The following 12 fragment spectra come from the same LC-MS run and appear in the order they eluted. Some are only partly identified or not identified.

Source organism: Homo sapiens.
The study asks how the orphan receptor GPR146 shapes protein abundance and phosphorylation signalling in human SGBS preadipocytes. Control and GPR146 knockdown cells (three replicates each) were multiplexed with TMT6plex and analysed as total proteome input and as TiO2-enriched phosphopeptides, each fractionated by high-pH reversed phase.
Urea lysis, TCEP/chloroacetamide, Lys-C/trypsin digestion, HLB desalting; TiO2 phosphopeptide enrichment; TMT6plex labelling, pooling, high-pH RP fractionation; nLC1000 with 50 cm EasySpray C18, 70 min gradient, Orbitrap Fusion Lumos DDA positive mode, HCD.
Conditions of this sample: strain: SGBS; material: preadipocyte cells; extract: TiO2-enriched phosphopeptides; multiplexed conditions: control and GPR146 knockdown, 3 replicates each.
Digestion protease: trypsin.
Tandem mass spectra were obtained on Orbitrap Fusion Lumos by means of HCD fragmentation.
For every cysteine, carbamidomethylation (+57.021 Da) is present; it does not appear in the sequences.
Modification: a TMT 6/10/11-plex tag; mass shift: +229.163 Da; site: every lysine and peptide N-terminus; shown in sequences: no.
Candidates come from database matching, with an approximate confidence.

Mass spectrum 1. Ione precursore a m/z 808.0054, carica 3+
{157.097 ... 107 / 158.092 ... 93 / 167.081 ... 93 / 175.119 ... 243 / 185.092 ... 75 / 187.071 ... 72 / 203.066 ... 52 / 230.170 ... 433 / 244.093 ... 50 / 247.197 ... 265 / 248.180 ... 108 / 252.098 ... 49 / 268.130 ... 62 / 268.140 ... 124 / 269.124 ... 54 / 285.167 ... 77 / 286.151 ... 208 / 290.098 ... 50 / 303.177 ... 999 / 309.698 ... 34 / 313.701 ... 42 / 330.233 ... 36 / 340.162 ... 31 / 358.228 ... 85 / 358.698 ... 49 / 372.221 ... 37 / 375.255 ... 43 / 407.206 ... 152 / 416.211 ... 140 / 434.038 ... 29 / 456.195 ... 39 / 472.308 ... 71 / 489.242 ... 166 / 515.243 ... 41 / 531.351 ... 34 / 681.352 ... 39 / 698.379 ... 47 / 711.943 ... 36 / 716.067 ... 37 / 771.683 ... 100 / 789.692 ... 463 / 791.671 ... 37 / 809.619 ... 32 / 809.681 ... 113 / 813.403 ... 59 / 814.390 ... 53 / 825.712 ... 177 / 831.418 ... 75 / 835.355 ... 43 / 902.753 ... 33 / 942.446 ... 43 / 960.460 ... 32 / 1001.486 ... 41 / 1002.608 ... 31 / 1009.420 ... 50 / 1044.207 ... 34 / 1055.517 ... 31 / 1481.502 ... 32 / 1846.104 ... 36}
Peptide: QRSDDES(+79.97)PSTSSGSSDADQR via the M+1 peak
Match confidence: near certain
Intensity explained: 61%; Organism: Homo sapiens; Precursor neutral mass: 2420.994 Da (M+1 peak); Stretches of unproven order: R2-D4, S7-T10, G13-D16, A17-D18
Interpreted peaks:
y1	175.119
y2	303.177
y4	489.242
y8	835.355
y10	1009.420
b1	358.228
b4²⁺	358.698
b5	831.418
b5²⁺	416.211
b6	960.460
y1-NH3	158.092
y2-H2O	285.167
y2-NH3	286.151
b4-H2O	698.379
b5-H2O	813.403
b5-NH3	814.390
b5-H2O²⁺	407.206
b6-H2O	942.446
b7-H3PO4²⁺	515.243
a1	330.233
PS-CO internal	157.097
PS-H2O internal	167.081
PS internal	185.092
DA internal	187.071
SD internal	203.066
DQ internal	244.093
SSD internal	290.098
whole tag	230.170

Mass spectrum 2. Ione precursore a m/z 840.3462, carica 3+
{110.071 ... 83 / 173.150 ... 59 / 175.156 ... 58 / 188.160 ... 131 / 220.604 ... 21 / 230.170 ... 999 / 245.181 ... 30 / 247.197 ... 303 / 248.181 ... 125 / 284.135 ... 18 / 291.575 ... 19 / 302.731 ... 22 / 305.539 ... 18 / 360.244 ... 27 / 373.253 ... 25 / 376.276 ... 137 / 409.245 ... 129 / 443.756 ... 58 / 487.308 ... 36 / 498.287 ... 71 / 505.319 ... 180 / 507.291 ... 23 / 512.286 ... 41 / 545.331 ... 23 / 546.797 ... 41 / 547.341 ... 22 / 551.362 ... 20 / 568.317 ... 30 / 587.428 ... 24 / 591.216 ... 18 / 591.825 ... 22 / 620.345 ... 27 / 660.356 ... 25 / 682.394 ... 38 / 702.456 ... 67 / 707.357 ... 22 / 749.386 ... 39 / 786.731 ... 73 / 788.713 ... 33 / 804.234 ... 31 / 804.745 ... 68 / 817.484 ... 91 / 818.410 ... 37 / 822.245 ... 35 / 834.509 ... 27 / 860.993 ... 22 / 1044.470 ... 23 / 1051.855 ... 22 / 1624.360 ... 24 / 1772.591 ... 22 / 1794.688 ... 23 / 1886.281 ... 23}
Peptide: KDDS(+79.97)HS(+79.97)AEDS(+79.97)EDEK
Match confidence: near certain
Intensity explained: 54%; Organism: Homo sapiens; Precursor neutral mass: 2518.017 Da; Stretches of unproven order: S4-S10
Interpreted peaks:
y1	376.276
y2	505.319
y3	620.345
y4	749.386
b1	587.428
b2	702.456
b3	817.484
b3²⁺	409.245
y2-H2O	487.308
y5-H3PO4	818.410
b4-H3PO4²⁺	443.756
b5-H3PO4²⁺	512.286
imm H	110.071
whole tag	230.170

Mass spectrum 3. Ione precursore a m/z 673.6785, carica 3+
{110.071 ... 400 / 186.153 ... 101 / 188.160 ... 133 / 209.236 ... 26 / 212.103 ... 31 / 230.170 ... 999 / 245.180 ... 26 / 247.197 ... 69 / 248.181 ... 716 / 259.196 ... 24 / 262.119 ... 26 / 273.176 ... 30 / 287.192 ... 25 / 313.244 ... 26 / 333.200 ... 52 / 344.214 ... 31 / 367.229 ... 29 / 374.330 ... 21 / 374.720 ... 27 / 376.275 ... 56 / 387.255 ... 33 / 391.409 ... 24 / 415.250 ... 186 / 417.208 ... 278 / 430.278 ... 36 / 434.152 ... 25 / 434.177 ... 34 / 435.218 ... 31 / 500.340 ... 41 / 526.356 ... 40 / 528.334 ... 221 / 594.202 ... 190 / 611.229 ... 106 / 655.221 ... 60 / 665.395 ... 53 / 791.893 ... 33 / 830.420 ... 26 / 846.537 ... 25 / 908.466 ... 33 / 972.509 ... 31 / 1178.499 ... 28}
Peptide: NAIHT(+79.97)FVQSGSHLAAR via the M+1 peak
Match confidence: toss-up
Runners-up: NAIHTFVQSGS(+79.97)HLAAR via the M+1 peak - long shot; NAIHTFVQS(+79.97)GSHLAAR via the M+1 peak - long shot
The site of the modification is ambiguous.
Precursor neutral mass: 2018.014 Da (M+1 peak)
Interpreted peaks for the leading candidate:
y4	430.278
b1	344.214
b2	415.250
b3	528.334
b4	665.395
b4²⁺	333.200
y9-H2O	908.466
b5-H3PO4²⁺	374.720
a2	387.255
a3	500.340
imm H	110.071
whole tag	230.170

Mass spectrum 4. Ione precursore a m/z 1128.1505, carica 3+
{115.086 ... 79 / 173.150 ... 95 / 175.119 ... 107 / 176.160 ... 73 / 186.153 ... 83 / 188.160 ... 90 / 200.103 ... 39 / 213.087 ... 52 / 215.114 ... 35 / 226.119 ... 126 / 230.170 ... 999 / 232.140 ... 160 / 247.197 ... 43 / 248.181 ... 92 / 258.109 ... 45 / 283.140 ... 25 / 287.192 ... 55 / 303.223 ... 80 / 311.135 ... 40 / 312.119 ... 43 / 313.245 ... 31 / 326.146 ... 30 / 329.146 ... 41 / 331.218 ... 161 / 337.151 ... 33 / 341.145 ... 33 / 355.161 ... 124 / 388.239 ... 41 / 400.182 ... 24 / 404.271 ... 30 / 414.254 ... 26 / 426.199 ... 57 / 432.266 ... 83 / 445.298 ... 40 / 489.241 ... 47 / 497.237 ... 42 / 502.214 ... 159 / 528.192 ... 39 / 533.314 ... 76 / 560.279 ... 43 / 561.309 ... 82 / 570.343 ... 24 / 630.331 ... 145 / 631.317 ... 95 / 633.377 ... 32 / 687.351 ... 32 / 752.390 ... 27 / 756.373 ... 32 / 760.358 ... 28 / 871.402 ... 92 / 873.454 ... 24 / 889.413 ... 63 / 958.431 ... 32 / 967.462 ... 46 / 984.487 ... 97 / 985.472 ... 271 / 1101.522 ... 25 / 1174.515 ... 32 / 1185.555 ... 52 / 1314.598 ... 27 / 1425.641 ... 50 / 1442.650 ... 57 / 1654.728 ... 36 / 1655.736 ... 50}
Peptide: TTESGSDS(+79.97)ES(+79.97)KPDQEAEPQEAAGAQ(+0.98)GR via the M+1 peak
Match confidence: very likely
Intensity explained: 67%; Organism: Homo sapiens; Precursor neutral mass: 3381.430 Da (M+1 peak); Stretches of unproven order: S4-K11, P12-D13, A16-E17, P18-Q19, G23-Q25
Interpreted peaks:
y1	175.119
y2	232.140
y5	489.241
y6	560.279
y7	631.317
y8	760.358
y10	985.472
y12	1185.555
y13	1314.598
y14	1442.650
y16	1654.728
b1	331.218
b2	432.266
b3	561.309
y2-NH3	215.114
y10-H2O	967.462
b2-H2O	414.254
b4-H2O	630.331
b5-H2O	687.351
b7-H2O	889.413
a1	303.223
a2	404.271
a3	533.314
AAG internal	200.103
GAQ(+0.98) internal	258.109
QEA-H2O internal	311.135
QEA internal	329.146
EPQ-H2O internal	337.151
PDQ internal	341.145
EPQ internal	355.161
QEAA internal	400.182
AEPQ internal	426.199
PQEAA internal	497.237
KPD internal	570.343
whole tag	230.170
y16+i	1655.736

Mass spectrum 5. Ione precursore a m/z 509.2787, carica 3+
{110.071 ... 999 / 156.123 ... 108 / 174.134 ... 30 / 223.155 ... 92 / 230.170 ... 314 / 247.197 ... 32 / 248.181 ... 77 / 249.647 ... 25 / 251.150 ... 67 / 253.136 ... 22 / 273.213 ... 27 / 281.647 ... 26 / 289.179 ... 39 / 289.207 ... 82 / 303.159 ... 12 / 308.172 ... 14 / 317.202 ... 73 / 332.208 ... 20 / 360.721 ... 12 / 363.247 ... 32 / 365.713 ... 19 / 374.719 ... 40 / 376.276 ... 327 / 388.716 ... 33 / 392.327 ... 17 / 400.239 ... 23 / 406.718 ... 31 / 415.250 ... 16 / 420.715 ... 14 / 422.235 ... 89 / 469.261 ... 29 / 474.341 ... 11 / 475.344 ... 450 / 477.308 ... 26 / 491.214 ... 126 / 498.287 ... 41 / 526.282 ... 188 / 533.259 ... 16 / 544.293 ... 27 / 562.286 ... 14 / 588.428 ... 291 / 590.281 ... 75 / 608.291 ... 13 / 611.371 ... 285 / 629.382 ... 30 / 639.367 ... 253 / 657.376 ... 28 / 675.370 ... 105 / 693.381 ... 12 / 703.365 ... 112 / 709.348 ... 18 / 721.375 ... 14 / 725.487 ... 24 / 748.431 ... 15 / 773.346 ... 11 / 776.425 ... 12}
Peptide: SM(+15.99)S(+79.97)GLHLVK
Match confidence: very likely
Intensity explained: 61%; Precursor neutral mass: 1524.814 Da; Peptide ends: one end was not made by the enzyme; Stretches of unproven order: M2-L5
Interpreted peaks:
y1	376.276
y2	475.344
y3	588.428
y4	725.487
y4²⁺	363.247
b1	317.202
b2-CH4SO	400.239
b3-H3PO4	533.259
b4-H3PO4	590.281
b5-H3PO4	703.365
b6-H3PO4²⁺	420.715
a1	289.207
LH-CO internal	223.155
LH internal	251.150
GLH internal	308.172
imm H	110.071
whole tag	230.170

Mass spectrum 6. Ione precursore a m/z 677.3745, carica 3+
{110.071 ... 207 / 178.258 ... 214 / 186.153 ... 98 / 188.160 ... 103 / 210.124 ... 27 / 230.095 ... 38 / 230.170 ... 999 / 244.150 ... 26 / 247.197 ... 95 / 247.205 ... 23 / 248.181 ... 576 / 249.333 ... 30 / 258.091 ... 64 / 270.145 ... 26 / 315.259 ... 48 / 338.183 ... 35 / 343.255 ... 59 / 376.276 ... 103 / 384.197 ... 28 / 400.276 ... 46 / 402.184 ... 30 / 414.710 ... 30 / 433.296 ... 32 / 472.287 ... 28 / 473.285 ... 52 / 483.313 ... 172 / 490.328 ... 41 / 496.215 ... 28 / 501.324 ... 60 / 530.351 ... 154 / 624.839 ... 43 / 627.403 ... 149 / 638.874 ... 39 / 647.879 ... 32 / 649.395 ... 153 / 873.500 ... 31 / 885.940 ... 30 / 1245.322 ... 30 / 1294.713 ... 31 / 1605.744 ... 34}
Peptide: IGTPT(+79.97)RPCPLPPGK via the M+1 peak
Match confidence: likely
Runners-up: IGT(+79.97)PTRPCPLPPGK via the M+1 peak - long shot
The site of the modification is ambiguous.
Organism: Homo sapiens; Precursor neutral mass: 2029.102 Da (M+1 peak)
Interpreted peaks for the leading candidate:
y1	376.276
y2	433.296
y3	530.351
y4	627.403
b1	343.255
b2	400.276
b3	501.324
b3-H2O	483.313
a1	315.259
whole tag	230.170

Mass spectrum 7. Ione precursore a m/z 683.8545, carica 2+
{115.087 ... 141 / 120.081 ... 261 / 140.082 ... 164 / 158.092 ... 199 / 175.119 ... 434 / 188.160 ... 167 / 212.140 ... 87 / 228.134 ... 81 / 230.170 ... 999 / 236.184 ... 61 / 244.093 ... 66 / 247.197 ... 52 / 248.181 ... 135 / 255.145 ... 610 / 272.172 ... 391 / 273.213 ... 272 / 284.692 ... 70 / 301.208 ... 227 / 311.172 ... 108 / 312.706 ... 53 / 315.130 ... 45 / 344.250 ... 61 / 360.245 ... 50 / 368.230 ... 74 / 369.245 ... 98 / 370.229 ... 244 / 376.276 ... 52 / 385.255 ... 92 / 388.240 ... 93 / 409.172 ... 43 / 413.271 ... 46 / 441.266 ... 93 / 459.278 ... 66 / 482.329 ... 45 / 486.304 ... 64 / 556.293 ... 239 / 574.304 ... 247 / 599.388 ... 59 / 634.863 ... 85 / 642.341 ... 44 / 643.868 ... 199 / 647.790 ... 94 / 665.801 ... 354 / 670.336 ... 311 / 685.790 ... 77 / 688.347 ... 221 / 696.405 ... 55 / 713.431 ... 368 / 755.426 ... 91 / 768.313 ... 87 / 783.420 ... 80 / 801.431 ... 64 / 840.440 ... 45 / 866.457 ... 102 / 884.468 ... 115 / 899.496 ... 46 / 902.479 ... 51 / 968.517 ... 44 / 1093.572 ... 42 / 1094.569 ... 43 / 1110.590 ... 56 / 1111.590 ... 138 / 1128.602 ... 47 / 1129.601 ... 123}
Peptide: AS(+79.97)ADNLTLPR
Match confidence: near certain
Intensity explained: 57%; Organism: Homo sapiens; Precursor neutral mass: 1365.694 Da; Peptide ends: one end was not made by the enzyme; Stretches of unproven order: A3-D4
Interpreted peaks:
y1	175.119
y2	272.172
y3	385.255
y4	486.304
y5	599.388
y6	713.431
y8	899.496
b1	301.208
b5	768.313
y1-NH3	158.092
y2-NH3	255.145
y3-NH3	368.230
y6-NH3	696.405
y9-H3PO4	968.517
b2-H3PO4	370.229
b3-H3PO4	441.266
b4-H3PO4	556.293
b5-H3PO4	670.336
b6-H3PO4	783.420
b7-H3PO4	884.468
a1	273.213
parent-H3PO4²⁺	634.863
NL internal	228.134
whole tag	230.170

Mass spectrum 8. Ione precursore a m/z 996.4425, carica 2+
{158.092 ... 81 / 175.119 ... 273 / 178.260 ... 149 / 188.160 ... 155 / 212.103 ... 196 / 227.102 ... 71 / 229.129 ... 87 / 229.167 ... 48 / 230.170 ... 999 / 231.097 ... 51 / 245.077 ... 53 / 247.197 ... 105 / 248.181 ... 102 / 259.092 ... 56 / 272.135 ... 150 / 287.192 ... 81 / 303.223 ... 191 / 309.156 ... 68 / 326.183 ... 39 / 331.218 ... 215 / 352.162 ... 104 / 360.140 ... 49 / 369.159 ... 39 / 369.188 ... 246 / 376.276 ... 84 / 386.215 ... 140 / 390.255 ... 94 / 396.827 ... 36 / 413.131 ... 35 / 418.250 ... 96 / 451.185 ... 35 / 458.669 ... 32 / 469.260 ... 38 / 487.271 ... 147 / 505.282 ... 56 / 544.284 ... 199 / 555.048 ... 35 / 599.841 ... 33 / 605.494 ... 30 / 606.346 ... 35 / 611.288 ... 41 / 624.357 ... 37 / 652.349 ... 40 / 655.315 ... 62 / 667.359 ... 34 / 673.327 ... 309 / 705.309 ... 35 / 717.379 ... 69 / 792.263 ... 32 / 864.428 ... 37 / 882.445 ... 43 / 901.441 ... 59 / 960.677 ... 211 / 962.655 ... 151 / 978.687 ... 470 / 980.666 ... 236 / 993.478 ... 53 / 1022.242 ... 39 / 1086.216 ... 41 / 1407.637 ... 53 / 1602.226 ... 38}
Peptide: TSSFT(+79.97)EQ(+0.98)LDEGTPNR
Match confidence: very likely
Intensity explained: 50%; Organism: Homo sapiens; Precursor neutral mass: 1990.870 Da; Stretches of unproven order: T5-Q7, L8-D9, G11-T12, P13-N14
Interpreted peaks:
y1	175.119
y3	386.215
y5	544.284
y6	673.327
y8	901.441
b1	331.218
b2	418.250
b3	505.282
b4	652.349
y1-NH3	158.092
y2-NH3	272.135
y3-NH3	369.188
y6-H2O	655.315
b6-H3PO4	864.428
b7-H3PO4	993.478
b11-H3PO4	1407.637
a1	303.223
a2	390.255
a4	624.357
whole tag	230.170

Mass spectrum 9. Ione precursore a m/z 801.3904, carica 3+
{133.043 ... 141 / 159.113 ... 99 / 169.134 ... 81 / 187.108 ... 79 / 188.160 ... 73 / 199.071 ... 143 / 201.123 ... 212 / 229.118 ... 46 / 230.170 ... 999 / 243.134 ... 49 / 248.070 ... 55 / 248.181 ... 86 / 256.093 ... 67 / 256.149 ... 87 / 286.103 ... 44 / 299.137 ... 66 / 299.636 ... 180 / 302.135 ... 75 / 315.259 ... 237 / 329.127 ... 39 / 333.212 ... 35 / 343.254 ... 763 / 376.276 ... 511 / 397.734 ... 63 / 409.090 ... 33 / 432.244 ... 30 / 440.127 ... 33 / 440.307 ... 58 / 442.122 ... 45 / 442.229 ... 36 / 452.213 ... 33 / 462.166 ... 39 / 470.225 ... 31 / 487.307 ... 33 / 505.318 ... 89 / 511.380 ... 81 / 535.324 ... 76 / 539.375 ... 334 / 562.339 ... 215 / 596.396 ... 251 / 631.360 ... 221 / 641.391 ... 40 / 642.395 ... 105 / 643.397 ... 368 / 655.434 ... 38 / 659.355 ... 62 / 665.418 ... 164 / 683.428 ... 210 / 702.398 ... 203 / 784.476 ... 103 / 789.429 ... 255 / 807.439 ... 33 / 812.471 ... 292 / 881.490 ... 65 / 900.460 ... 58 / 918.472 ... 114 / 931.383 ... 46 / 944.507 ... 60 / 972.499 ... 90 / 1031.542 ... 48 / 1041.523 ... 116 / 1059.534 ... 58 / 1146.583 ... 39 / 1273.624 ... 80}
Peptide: LPVGSQ(+0.98)CS(+79.97)VDLESASGEK
Match confidence: likely
Runners-up: LPVGSQCSVDLESAS(+79.97)GEK via the M+1 peak - long shot
Organism: Homo sapiens; Precursor neutral mass: 2401.149 Da
Interpreted peaks for the leading candidate:
y1	376.276
y2	505.318
y3	562.339
y6	807.439
b1	343.254
b2	440.307
b3	539.375
b4	596.396
b5	683.428
b6	812.471
b7	972.499
y2-H2O	487.307
y4-H2O	631.360
y5-H2O	702.398
y6-H2O	789.429
y7-H2O	918.472
y9-H2O	1146.583
b5-H2O	665.418
b8-H3PO4	1041.523
a1	315.259
a3	511.380
a5	655.434
a6	784.476
a7	944.507
DL-CO internal	201.123
DL internal	229.118
LE internal	243.134
PVGSQ(+0.98) internal	470.225
imm C(cam)	133.043
whole tag	230.170

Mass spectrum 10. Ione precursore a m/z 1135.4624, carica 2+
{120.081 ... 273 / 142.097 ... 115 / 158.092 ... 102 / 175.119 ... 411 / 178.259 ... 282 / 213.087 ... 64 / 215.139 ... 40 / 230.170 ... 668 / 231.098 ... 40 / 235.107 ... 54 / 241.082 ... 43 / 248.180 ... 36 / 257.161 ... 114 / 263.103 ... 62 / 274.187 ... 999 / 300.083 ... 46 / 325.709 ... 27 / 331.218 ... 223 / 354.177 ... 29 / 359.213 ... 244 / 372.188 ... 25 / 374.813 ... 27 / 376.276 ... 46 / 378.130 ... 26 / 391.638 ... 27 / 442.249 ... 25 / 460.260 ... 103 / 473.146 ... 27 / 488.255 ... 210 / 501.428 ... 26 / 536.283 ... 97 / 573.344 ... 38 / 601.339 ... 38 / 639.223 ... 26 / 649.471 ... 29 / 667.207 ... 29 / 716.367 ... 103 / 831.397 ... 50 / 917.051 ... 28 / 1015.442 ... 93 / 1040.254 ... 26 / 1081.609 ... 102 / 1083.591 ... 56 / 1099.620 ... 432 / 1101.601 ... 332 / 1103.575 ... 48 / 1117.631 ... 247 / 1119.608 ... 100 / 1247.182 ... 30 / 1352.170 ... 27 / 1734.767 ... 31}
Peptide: EELDDS(+79.97)DFETEDFDVR
Match confidence: very likely
Runners-up: EELDDSDFET(+79.97)EDFDVR - long shot
The site of the modification is ambiguous.
Intensity explained: 63%; Organism: Homo sapiens; Precursor neutral mass: 2268.910 Da; Peptide ends: one end was not made by the enzyme; Stretches of unproven order: S6-D12, F13-D14
Interpreted peaks for the leading candidate:
y1	175.119
y2	274.187
y4	536.283
b1	359.213
b2	488.255
b3	601.339
b4	716.367
b5	831.397
y1-NH3	158.092
y2-NH3	257.161
y3-NH3	372.188
b7-H3PO4	1015.442
a1	331.218
a2	460.260
a3	573.344
ET-H2O internal	213.087
ET internal	231.098
DF-CO internal	235.107
DF internal	263.103
DFD internal	378.130
imm F	120.081
whole tag	230.170

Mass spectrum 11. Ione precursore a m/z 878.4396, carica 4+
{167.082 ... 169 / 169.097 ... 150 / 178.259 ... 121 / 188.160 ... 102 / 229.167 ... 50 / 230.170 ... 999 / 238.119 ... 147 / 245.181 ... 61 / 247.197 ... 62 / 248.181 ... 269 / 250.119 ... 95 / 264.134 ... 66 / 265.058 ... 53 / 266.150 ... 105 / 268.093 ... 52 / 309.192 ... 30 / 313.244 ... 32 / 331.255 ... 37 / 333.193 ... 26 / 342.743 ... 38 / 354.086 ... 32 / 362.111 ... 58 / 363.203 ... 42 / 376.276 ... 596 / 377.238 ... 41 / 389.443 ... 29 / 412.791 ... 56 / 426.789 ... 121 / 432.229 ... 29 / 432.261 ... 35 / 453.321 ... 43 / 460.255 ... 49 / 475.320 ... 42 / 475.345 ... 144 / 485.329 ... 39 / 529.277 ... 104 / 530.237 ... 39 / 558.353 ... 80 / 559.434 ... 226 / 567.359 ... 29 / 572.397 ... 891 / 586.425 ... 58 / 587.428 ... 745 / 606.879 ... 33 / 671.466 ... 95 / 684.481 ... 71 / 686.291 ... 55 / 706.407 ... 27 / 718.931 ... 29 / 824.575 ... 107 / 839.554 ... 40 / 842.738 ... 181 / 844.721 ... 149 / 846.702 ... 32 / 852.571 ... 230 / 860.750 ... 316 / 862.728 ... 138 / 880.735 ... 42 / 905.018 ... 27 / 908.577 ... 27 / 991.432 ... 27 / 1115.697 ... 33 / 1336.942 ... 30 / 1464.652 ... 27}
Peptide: KPPAPPS(+79.97)PVQSQS(+79.97)PSTNWS(+79.97)PAVPVK
Match confidence: toss-up
Runners-up: KPPAPPS(+79.97)PVQS(+79.97)QSPSTNWS(+79.97)PAVPVK - long shot; KPPAPPS(+79.97)PVQSQSPS(+79.97)TNWS(+79.97)PAVPVK - long shot; KPPAPPS(+79.97)PVQSQSPST(+79.97)NWS(+79.97)PAVPVK - long shot
The site of the modification is ambiguous.
Precursor neutral mass: 3509.729 Da
Interpreted peaks for the leading candidate:
y1	376.276
y2	475.345
y3	572.397
y4	671.466
y6	839.554
b1	587.428
b2	684.481
b2²⁺	342.743
b4	852.571
b4²⁺	426.789
b5²⁺	475.320
y7-H3PO4	908.577
b7-H3PO4	1115.697
b7-H3PO4²⁺	558.353
b8-H3PO4²⁺	606.879
a1	559.434
a4	824.575
PA internal	169.097
PS(+79.97) internal	265.058
PPA internal	266.150
WS(+79.97) internal	354.086
PPS(+79.97) internal	362.111
PPAP internal	363.203
PPAPP internal	460.255
PPS(+79.97)PVQ internal	686.291
whole tag	230.170

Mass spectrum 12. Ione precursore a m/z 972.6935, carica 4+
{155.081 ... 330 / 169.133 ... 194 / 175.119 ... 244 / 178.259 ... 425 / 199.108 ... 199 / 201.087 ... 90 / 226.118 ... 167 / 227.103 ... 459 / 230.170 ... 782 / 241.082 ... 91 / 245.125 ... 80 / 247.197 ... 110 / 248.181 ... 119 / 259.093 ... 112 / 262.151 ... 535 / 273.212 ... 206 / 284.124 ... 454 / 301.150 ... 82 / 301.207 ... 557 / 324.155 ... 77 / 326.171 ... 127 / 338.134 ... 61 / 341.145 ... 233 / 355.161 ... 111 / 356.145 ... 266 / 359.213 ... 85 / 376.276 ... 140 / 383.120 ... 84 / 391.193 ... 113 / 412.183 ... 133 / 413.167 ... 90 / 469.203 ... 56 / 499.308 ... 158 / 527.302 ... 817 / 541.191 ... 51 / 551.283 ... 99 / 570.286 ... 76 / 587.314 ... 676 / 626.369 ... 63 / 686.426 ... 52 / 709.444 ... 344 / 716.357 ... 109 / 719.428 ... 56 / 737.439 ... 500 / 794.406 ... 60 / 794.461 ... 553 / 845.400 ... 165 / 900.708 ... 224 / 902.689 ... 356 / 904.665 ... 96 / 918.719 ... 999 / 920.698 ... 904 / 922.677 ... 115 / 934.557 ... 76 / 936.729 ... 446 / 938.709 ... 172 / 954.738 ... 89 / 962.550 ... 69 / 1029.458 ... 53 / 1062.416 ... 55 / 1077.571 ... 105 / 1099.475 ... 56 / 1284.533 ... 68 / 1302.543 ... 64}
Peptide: APEPLGPADQSELGPEQLEAEVGESS(+79.97)DEEPVESR via the M+1 peak
Match confidence: toss-up
Runners-up: APEPLGPADQSELGPEQLEAEVGES(+79.97)SDEEPVESR via the M+1 peak - long shot; APEPLGPADQS(+79.97)ELGPEQLEAEVGESSDEEPVESR via the M+1 peak - long shot
The site of the modification is ambiguous.
Organism: Homo sapiens; Precursor neutral mass: 3886.745 Da (M+1 peak)
Interpreted peaks for the leading candidate:
y1	175.119
y2	262.151
y3	391.193
y5	587.314
y6	716.357
y7	845.400
b1	301.207
b3	527.302
b5	737.439
b6	794.461
b8	962.550
b9	1077.571
y2-NH3	245.125
y5-NH3	570.286
y12-H3PO4	1302.543
b5-H2O	719.428
a1	273.212
a3	499.308
a5	709.444
a8	934.557
GPA internal	226.118
PAD internal	284.124
PEP internal	324.155
EPV internal	326.171
EEP-H2O internal	338.134
GPAD internal	341.145
PEQ internal	355.161
EEP internal	356.145
PADQ internal	412.183
PLGPAD internal	551.283
whole tag	230.170